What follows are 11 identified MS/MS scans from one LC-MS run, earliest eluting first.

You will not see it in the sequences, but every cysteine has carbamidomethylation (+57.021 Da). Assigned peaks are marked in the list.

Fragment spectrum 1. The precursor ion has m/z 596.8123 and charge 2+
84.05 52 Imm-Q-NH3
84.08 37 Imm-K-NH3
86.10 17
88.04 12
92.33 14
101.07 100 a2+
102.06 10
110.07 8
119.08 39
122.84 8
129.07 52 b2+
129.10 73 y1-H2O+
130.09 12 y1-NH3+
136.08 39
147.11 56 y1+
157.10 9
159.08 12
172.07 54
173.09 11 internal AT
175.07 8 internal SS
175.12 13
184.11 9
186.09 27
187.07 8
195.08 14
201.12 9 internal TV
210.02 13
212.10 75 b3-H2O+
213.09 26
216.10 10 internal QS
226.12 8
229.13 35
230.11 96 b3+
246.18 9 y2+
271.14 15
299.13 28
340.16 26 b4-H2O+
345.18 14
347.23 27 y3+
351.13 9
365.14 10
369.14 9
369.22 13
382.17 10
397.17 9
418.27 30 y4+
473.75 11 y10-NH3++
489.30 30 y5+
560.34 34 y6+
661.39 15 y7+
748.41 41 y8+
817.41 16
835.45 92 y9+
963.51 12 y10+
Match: GATQSSTAAATVK
Estimated confidence: 0.99
Mods: none; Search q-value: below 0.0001; Stretches of unproven order: G1-A2

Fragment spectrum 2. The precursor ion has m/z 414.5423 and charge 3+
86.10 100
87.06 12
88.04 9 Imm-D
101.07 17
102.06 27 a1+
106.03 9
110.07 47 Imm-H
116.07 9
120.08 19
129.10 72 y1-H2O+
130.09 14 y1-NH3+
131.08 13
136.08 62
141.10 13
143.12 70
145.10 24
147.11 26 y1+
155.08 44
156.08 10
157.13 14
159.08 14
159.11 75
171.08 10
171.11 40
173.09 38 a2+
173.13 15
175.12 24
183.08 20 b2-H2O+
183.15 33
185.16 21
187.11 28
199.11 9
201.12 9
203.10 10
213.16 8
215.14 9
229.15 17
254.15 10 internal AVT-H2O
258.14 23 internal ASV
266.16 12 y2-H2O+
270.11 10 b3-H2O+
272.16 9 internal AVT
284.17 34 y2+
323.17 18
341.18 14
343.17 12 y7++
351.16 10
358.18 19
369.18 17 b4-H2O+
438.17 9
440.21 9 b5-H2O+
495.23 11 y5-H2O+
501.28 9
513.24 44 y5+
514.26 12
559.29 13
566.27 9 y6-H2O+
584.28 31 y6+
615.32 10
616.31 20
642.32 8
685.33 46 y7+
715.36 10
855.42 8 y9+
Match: EASVAVTAGGDHK
Estimated confidence: 0.99
Mods: none; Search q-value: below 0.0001; Stretches of unproven order: E1-V4, A5-V6, G9-D11

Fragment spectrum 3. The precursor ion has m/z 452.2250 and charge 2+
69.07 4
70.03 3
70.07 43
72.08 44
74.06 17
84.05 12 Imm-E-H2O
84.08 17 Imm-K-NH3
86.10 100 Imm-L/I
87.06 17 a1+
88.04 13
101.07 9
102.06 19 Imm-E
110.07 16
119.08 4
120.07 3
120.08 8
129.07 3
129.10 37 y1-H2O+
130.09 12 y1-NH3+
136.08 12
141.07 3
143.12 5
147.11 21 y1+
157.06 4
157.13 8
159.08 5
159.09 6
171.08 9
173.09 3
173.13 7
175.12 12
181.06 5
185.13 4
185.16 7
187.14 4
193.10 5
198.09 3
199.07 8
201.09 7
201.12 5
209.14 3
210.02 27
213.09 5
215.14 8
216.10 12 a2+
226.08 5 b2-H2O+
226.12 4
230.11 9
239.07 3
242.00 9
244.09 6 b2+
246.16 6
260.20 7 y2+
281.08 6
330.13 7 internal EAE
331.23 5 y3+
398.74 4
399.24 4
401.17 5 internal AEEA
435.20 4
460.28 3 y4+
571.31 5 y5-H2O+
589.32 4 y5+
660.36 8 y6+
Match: NEAEEAIK
Estimated confidence: 0.99
Mods: none; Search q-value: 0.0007; Stretches of unproven order: N1-E2

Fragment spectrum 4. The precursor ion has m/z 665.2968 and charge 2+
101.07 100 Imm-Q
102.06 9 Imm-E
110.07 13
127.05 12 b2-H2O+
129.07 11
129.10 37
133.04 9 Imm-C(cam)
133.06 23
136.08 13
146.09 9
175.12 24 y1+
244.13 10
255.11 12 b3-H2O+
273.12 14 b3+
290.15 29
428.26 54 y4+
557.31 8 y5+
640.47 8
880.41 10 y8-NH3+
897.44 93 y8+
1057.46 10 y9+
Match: GSQCPNEEPGVR
Estimated confidence: 0.90
Mods: only the fixed ones; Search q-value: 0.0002; Stretches of unproven order: G1-Q3, P5-E7, P9-V11

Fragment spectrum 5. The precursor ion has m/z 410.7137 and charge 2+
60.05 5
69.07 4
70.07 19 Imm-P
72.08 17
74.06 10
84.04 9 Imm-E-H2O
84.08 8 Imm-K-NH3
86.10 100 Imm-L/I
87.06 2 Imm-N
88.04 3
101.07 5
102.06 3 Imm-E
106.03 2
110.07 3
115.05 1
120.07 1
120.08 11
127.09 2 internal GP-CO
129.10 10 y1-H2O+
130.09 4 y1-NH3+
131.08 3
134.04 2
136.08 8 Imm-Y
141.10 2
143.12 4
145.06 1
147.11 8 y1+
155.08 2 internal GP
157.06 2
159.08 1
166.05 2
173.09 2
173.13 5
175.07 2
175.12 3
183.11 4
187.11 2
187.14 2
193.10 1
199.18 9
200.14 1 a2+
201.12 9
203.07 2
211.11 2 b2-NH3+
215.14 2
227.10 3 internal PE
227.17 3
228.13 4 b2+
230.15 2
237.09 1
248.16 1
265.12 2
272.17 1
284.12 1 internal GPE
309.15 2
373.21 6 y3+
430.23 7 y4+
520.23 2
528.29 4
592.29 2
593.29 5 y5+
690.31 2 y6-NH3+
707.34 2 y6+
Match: INYGPEK
Estimated confidence: 0.95
Mods: none; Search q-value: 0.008; Stretches of unproven order: P5-E6

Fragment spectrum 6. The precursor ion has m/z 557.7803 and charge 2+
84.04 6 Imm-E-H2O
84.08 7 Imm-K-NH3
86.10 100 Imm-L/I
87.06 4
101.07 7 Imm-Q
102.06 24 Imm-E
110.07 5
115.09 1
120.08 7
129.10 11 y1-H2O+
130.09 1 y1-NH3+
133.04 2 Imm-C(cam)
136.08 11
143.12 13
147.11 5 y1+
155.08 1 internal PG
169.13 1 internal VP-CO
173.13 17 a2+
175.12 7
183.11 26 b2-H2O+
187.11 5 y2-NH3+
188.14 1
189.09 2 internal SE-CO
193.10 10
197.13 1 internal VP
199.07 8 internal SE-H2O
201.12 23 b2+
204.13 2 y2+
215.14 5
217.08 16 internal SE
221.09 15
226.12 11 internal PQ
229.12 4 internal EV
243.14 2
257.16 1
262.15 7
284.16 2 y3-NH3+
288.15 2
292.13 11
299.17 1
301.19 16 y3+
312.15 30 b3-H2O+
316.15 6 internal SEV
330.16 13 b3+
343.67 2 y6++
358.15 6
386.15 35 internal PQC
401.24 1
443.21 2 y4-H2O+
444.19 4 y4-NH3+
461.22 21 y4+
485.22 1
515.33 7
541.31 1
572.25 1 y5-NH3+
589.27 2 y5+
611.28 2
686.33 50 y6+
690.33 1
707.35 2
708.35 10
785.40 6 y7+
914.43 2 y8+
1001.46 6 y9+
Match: ISEVPQCPGK
Estimated confidence: 0.99
Mods: only the fixed ones; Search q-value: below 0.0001; Stretches of unproven order: none

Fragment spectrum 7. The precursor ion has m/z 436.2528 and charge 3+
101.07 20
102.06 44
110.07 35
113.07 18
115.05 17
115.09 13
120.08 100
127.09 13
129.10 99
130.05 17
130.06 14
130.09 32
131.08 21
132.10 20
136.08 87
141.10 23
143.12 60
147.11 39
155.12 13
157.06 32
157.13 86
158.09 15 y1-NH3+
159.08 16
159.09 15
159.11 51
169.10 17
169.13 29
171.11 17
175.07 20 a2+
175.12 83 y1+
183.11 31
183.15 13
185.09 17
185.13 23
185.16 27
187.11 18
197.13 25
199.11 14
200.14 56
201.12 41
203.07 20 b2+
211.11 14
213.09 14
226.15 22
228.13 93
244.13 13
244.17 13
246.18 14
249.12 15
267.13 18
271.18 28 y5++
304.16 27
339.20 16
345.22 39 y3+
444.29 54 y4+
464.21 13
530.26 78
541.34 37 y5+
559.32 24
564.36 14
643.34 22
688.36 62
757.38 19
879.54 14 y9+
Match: SDPKPLGAPVVAR
Estimated confidence: 0.99
Mods: none; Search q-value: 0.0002; Stretches of unproven order: S1-D2, P3-K4, P5-A8, V11-A12

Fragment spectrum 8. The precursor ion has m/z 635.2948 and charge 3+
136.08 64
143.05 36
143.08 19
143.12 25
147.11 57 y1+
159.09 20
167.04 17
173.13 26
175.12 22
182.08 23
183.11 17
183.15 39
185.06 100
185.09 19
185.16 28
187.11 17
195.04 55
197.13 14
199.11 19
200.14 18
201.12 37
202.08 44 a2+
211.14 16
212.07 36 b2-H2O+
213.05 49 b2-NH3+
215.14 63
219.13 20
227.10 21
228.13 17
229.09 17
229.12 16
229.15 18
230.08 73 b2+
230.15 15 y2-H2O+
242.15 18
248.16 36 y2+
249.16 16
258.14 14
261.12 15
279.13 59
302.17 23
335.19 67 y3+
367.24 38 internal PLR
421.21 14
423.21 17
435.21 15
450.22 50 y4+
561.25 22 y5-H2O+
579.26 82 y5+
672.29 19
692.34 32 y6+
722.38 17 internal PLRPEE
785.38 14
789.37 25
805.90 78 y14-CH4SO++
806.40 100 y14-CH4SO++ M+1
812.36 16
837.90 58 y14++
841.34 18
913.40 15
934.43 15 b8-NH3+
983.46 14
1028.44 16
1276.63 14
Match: DNPLRPEEM[+15.9949]NLEDSTK
Estimated confidence: 0.98
Mods: oxidation on M9; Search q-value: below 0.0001; Stretches of unproven order: D1-N2, P3-N10

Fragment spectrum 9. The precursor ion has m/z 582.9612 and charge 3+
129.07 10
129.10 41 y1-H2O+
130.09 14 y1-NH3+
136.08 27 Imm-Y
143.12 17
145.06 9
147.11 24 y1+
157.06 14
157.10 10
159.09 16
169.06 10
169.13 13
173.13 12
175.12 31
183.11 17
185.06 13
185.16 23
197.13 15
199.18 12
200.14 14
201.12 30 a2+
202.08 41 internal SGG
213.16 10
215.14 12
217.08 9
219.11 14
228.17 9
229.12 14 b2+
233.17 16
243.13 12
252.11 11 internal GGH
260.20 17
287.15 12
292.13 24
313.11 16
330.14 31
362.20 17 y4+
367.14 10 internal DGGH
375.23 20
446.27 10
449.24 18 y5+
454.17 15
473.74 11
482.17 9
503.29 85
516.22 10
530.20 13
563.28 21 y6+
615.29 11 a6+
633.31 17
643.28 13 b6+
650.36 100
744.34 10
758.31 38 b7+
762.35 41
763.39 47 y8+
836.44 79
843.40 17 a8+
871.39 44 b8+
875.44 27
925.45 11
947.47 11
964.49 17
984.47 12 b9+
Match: LDGGHYDLILSNSGGTK
Estimated confidence: 0.99
Mods: none; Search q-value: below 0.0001; Stretches of unproven order: L1-D2, G3-Y6, L10-S11, G14-T16
Further peaks fit a co-eluting peptide: SGFIEEDELK, charge 2, m/z 583.78; its peaks: b2+ 145.06, y2+ 260.20, b3+ 292.13, y5+ 633.31, y6+ 762.35, y7+ 875.44

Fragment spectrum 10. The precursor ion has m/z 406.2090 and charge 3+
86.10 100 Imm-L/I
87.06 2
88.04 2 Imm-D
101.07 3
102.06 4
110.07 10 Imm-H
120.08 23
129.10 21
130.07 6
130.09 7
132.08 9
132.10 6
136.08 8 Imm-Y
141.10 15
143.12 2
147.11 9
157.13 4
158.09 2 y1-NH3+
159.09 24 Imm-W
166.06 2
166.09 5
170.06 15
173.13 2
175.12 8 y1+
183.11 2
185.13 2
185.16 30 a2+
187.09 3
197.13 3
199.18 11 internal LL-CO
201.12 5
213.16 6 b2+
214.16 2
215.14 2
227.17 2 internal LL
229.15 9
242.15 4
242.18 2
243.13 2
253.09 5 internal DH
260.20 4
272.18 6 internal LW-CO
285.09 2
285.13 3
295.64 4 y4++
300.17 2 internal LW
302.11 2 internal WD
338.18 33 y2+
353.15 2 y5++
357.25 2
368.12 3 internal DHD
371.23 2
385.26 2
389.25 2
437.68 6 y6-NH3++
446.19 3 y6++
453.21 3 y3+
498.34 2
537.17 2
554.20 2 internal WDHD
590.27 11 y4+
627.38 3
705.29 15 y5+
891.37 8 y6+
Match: VLLWDHDYR
Estimated confidence: 0.99
Mods: none; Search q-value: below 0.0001; Stretches of unproven order: V1-L2

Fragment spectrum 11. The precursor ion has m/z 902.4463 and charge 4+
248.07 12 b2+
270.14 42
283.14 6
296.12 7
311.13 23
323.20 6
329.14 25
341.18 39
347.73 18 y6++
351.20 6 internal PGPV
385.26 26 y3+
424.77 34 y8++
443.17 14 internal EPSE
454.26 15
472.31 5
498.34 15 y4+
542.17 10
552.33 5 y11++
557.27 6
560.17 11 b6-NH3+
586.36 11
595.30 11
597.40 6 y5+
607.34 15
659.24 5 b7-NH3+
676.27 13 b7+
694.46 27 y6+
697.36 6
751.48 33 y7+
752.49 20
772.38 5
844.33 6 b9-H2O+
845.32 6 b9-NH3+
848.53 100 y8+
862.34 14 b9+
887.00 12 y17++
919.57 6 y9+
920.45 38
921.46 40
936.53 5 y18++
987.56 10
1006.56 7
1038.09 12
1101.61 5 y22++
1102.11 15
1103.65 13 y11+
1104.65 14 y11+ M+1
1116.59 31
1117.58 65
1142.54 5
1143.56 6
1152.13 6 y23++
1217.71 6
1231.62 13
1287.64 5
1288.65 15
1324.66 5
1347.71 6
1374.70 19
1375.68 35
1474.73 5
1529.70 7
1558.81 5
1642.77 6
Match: SCNSAGVGEPSEETGATTVGDRLDLPSAPGPVIPIR
Estimated confidence: 0.90
Mods: only the fixed ones; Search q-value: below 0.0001; Stretches of unproven order: S1-C2, N3-V7, G8-E9, P10-E13, G15-T18, G20-L25, P26-S27, P34-R36

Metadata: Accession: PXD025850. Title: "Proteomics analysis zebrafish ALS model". The sample material stems from Danio rerio. Experimental condition: material: whole larvae; time: 6 days post fertilization. For digestion, trypsin was used. Instrument for these spectra: Q Exactive.